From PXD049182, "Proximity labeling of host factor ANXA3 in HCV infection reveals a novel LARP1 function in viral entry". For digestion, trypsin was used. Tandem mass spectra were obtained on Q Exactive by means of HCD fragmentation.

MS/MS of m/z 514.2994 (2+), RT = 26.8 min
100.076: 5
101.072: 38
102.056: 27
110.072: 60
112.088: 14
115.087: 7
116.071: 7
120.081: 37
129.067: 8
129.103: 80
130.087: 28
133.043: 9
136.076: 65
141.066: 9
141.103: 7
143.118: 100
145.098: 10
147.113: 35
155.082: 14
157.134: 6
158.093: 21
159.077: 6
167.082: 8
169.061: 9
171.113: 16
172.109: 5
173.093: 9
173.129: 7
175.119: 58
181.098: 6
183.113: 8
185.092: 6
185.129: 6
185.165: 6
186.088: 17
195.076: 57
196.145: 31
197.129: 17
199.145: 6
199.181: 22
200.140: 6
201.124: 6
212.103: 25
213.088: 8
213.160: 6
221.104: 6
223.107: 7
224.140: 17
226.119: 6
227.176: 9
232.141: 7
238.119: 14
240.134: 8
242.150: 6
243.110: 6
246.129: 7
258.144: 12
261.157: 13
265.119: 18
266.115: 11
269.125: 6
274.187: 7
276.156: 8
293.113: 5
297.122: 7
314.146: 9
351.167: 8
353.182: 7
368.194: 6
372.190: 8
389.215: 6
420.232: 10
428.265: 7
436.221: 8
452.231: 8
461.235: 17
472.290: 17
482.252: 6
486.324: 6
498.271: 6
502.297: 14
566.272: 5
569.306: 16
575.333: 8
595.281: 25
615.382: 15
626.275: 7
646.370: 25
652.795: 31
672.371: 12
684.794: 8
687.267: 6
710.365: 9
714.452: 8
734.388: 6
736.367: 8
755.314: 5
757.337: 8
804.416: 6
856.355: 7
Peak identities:
| m/z | ion |
|---|---|
| 101.072 | imm. Q |
| 129.103 | y1-18 |
| 130.087 | y1-17 |
| 147.113 | y1 |
| 158.093 | a2 |
| 169.061 | b2-17 |
| 186.088 | b2 |
| 261.157 | y2 |
| 297.122 | b3-17 |
| 314.146 | b3 |
| 372.190 | y3-17 |
| 389.215 | y3 |
| 502.297 | y4 |
| 615.382 | y5 |
| 714.452 | y6 |
First choice: ANQVLLQNK (confidence 90%)
Modifications: none
Elemental formula: C44H78N14O14
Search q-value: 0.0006
Stretches of unproven order: A1-N2